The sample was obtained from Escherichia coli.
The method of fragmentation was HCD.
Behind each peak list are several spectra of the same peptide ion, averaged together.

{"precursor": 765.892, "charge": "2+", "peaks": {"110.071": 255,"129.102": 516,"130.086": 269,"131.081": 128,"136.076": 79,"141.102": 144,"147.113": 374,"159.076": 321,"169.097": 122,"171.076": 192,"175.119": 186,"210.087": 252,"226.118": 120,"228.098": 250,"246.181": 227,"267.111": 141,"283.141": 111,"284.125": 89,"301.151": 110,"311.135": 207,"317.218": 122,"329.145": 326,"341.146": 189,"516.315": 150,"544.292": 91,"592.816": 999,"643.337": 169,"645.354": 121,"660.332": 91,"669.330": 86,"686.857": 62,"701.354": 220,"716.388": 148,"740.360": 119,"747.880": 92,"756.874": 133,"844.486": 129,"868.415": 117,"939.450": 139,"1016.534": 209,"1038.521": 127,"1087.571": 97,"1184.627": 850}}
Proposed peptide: GTSTPAGDKAEAQAVK [high]
PTMs: none
Formula: C63H107N19O25
Calculated mass: 1529.7686 Da
Share of listed intensity explained: 72%
From protein: 3-oxoacyl-[acyl-carrier-protein] synthase 2 (fabF, P0AAI5)
Location: 305-320
Taxon: Escherichia coli
Stretches of unproven order: G1-T2, G7-D8, A12-Q13
Ions assigned:
y1-18: 129.102
y1-17: 130.086
a2: 131.081
PA-28 internal: 141.102
y1: 147.113
b2: 159.076
PA internal: 169.097
PAG internal: 226.118
b3-18: 228.098
y2: 246.181
GDK internal: 301.151
y3: 317.218
b4-18: 329.145
PAGD internal: 341.146
y5: 516.315
y11(2+): 544.292
y12(2+): 592.816
y13(2+): 643.337
y6: 645.354
y14(2+): 686.857
y7: 716.388
y8: 844.486
b10-18: 868.415
y10: 1016.534
y11: 1087.571
y12: 1184.627